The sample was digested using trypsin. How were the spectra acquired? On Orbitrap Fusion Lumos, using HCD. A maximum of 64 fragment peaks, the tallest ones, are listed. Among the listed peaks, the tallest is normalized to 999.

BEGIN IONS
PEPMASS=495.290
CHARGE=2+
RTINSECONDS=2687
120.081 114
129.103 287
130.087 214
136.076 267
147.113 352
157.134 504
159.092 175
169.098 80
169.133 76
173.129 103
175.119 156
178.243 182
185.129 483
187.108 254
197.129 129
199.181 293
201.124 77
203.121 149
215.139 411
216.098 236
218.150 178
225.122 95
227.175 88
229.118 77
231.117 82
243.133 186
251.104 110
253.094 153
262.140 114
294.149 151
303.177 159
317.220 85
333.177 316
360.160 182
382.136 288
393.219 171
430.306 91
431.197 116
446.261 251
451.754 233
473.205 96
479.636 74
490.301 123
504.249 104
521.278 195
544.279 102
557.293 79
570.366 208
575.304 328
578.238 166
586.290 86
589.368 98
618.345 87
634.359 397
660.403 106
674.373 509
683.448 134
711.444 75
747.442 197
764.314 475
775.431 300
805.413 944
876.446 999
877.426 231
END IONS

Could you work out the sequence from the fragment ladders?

Taking the precursor at m/z 495.290 with its charge of 2+, we get a neutral mass of 988.565 Da.

y ladder, starting at 19.018 for water plus a proton, read from the C-terminus:
y1 147.113: +128.095 = K
y2 294.149: +147.036 = M(+15.99)
y3 393.219: +99.070 = V
y4 521.278: +128.059 = Q
y5 634.359: +113.081 = L/I
y6 747.442: +113.083 = L/I
From the final y ion to the whole peptide (MH+): 242.13 = a gap that may be E + L/I, or K + N (this step gives no order)

Partial sequence: [gap 242.13]LLQVM[+15.9949]K. Read L as L or I.

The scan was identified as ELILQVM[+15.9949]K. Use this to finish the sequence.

EL weighs 242.127, for the gap of 242.13.
Whole peptide: calculated 988.563 Da, measured 988.565.

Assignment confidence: 99%
Fragment matches: y(1) 147.113, y(2) 294.149, y(3) 393.219, y(4) 521.278, y(5) 634.359, y(6) 747.442, b(2) 243.133, y(1)-H2O 129.103, y(1)-NH3 130.087, y(4)-NH3 504.249, y(5)-CH4SO 570.366, y(6)-CH4SO 683.448, b(2)-H2O 225.122, a(2) 215.139
Apparently also in the isolation window: IAMVEIADK/2 at m/z 495.27, with b(2) 185.129, y(2) 262.140, y(3) 333.177, y(4) 446.261, b(5) 544.279, y(5) 575.304, y(6) 674.373, y(7) 805.413, y(8) 876.446